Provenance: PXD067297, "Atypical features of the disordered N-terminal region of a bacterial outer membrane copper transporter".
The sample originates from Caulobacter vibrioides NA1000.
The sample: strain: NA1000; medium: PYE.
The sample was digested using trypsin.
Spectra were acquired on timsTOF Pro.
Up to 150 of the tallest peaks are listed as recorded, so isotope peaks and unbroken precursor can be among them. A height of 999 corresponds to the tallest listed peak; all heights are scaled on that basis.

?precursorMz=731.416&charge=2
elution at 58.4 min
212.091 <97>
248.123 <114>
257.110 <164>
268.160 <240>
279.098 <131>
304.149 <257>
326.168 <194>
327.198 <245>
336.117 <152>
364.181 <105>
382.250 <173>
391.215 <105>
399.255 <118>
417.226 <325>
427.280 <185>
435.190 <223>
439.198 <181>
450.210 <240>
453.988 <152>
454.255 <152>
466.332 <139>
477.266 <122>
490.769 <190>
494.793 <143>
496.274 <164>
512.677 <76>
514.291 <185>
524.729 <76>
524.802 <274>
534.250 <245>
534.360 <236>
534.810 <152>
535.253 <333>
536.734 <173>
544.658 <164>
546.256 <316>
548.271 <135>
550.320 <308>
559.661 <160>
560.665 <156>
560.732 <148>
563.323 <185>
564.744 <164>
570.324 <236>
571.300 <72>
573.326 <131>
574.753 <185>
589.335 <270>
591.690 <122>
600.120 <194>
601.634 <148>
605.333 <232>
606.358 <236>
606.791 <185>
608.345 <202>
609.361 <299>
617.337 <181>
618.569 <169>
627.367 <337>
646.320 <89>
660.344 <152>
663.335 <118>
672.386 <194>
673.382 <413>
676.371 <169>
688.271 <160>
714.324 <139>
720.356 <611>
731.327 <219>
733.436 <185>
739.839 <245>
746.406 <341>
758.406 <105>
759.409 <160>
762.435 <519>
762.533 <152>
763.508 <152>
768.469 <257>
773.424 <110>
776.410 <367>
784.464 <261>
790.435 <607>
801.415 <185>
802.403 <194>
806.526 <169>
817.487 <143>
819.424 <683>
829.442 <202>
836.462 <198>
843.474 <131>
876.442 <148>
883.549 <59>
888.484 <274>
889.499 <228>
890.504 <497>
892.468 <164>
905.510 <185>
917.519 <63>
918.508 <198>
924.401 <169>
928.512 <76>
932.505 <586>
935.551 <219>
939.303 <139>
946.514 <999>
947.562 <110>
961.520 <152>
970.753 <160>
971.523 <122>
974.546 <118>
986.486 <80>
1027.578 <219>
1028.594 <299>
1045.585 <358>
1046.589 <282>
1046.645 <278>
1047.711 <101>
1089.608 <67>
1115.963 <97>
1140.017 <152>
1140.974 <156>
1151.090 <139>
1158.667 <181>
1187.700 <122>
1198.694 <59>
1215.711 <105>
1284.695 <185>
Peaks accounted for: 304.149 is y3, 417.226 is y4, 573.326 is y6, 672.386 is y7, 399.255 is b4, 627.367 is b6, 790.435 is b7, 889.499 is b8, 946.514 is b9, 1045.585 is b10, 1158.667 is b11, 609.361 is b6-H2O, 928.512 is b9-H2O, 1027.578 is b10-H2O, 762.435 is a7, 1046.589 is b10 13C
Assignment: ILTALDYVGVIGVE
Estimated probability: 0.65
Other candidates: another sequence or form [0.35]
Observed mass: 1460.817 Da